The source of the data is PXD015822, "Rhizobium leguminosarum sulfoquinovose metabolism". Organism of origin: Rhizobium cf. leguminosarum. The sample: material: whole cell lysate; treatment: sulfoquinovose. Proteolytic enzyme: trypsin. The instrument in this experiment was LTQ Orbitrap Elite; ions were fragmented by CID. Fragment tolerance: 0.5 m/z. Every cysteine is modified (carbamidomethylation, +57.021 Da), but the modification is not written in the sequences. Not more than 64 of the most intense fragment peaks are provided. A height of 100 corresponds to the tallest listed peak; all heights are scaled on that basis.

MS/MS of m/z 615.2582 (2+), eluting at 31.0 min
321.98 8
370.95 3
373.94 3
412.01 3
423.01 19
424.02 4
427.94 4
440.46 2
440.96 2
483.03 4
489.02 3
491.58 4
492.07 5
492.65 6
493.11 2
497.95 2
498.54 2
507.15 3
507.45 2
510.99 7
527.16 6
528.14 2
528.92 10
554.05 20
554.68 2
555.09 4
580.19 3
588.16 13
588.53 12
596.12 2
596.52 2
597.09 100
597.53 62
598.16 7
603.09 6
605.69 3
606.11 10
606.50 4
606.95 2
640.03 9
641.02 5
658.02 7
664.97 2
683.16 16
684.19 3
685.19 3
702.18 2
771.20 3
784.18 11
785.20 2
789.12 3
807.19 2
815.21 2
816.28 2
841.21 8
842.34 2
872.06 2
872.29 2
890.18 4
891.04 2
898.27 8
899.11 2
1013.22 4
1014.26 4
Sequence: ESDGGTEMTFR
Posterior probability: 0.99
Formula: C49H76N14O21S
Monoisotopic mass: 1228.5030 Da
Matched intensity: 32%
Bond coverage: 8 of 10
Residues whose order the peaks leave open: E1-S2, F10-R11
Annotated peaks: [(321.98, "y2"), (370.95, "b4-H2O"), (423.01, "y3"), (424.02, "y3 isotope"), (427.94, "b5-H2O"), (528.92, "b6-H2O"), (554.05, "y4"), (606.11, "precursor-H2O++"), (658.02, "b7-H2O"), (683.16, "y5"), (684.19, "y5 isotope"), (784.18, "y6"), (785.20, "y6 isotope"), (789.12, "b8-H2O"), (841.21, "y7"), (842.34, "y7 isotope"), (890.18, "b9-H2O"), (891.04, "b9-H2O isotope"), (898.27, "y8"), (899.11, "y8 isotope"), (1013.22, "y9")]